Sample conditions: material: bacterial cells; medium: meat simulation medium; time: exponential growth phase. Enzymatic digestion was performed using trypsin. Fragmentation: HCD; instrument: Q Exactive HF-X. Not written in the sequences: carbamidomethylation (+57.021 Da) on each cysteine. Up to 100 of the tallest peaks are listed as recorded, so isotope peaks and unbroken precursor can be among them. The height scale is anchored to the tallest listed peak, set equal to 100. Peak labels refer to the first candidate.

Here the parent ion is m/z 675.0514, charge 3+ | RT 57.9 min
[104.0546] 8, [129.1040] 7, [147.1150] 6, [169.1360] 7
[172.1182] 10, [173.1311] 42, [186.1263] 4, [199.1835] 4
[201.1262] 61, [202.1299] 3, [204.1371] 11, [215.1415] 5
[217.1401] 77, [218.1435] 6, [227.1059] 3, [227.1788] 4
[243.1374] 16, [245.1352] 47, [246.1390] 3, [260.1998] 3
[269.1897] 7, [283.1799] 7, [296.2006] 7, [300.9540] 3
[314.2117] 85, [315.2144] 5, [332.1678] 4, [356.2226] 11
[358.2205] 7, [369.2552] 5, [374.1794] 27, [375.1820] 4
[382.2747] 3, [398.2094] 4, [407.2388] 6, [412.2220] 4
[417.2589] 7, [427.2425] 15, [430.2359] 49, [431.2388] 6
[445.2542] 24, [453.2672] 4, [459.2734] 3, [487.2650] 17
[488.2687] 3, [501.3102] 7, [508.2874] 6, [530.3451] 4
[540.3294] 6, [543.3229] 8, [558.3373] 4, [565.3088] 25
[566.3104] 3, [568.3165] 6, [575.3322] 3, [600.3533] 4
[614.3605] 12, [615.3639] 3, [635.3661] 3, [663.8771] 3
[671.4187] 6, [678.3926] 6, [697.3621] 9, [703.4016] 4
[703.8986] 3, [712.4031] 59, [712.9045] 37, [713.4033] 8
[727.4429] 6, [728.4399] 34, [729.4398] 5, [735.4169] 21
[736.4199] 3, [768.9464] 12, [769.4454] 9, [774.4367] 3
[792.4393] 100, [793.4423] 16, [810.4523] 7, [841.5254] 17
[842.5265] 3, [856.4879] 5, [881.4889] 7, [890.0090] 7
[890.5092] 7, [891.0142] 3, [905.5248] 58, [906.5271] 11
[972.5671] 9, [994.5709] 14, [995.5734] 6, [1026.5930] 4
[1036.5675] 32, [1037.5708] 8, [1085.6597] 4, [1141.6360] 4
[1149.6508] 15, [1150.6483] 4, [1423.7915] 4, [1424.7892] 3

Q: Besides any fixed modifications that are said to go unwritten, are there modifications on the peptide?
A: Nope.

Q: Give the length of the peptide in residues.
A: Residue count: 19.

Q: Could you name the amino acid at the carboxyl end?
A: Lysine, i.e. K.

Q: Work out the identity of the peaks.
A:
y1 +K: 147.1150
y2 +G: 204.1371
y4 +PE: 430.2359
y5 +L: 543.3229
y6 +A: 614.3605
y7 +I: 727.4429
y8 +E: 856.4879
y10 +GL: 1026.5930
y11 +D: 1141.6360
y12++ +K: 635.3661
y13++ +G: 663.8771
y14 +P: 1423.7915
y14++: 712.4031
y15++ +L: 768.9464
y17++ +EL: 890.0090
b2 +MI: 245.1352
b3 +E: 374.1794
b4 +L: 487.2650
b5 +L: 600.3533
y1-H2O: 129.1040
y2-H2O: 186.1263
y4-H2O: 412.2220
y14-H2O++: 703.4016
y17-NH3++: 881.4889
b10-H2O: 1036.5675
b11-H2O: 1149.6508
b11-H2O++: 575.3322
a2: 217.1401
a4: 459.2734
int PGK: 283.1799
int IEL: 356.2226
int PGKD: 398.2094
int PGKDGL: 568.3165
imm(M): 104.0546
a2 isotope: 218.1435
b2 isotope: 246.1390
b3 isotope: 375.1820
y4 isotope: 431.2388
b4 isotope: 488.2687
y6 isotope: 615.3639
y14-H2O++ isotope: 703.8986
y14++ isotope: 712.9045
y14++ 2nd isotope: 713.4033
y15++ isotope: 769.4454
y17++ isotope: 890.5092
y17++ 2nd isotope: 891.0142
b10-H2O isotope: 1037.5708
b11-H2O isotope: 1150.6483
y14 isotope: 1424.7892

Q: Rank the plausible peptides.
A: MIELLPGKDGLEIALPEGK (confidence 0.99)

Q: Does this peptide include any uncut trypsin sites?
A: It contains 1, located after K8.

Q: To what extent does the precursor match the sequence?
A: theoretical_mz=675.0430; error=+12.5 ppm.

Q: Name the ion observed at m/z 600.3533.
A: m/z 600.3533 corresponds to b5, i.e. the first 5 residues (MIELL), charge 1+.

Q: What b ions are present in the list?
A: b2, b3, b4 and b5.